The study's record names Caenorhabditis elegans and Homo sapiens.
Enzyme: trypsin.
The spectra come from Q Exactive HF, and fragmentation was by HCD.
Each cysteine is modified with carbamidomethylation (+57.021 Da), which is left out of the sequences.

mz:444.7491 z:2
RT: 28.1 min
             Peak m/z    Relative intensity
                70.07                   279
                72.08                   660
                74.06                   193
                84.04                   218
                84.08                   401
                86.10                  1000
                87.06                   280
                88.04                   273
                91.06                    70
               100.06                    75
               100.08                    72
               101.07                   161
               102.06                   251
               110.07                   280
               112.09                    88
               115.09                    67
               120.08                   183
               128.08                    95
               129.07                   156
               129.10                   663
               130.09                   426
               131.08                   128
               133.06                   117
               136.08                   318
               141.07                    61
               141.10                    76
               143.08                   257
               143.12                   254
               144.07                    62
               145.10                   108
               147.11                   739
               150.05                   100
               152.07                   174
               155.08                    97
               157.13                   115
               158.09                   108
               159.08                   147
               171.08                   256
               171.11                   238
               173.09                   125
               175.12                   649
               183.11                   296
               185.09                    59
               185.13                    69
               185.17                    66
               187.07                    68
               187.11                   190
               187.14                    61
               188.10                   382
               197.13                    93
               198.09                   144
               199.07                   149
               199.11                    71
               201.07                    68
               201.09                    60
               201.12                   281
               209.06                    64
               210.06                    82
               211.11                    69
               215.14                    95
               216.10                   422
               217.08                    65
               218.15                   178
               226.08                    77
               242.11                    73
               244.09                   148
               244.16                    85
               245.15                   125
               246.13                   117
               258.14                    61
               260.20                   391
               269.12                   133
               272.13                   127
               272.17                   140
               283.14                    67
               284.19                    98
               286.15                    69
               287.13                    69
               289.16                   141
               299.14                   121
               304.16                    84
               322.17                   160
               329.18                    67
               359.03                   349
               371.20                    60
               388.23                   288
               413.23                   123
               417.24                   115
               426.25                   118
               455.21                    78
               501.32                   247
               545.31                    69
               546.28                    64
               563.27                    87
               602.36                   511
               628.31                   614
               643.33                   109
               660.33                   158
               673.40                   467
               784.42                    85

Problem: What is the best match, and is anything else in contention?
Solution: NTATLVNR [almost certain, 99%]

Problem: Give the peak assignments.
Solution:
imm L/I	86.10
imm V	72.08
y1	175.12
y5	602.36
y6	673.40
b2	216.10
a2	188.10
y3	388.23
a1	87.06
y4	501.32
imm T	74.06
b2-NH3	199.07
b2-H2O	198.09
y2	289.16
b3-H2O	269.12
y2-NH3	272.13
y1-NH3	158.09
imm R-NH3	112.09
b3	287.13
y3-NH3	371.20

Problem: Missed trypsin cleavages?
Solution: None were missed.

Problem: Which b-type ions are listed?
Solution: b2 and b3.

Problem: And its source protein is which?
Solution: Serine carboxypeptidase ctsa-3.1 (ctsa-3.1, P52716, Caenorhabditis elegans), residues 348 to 355.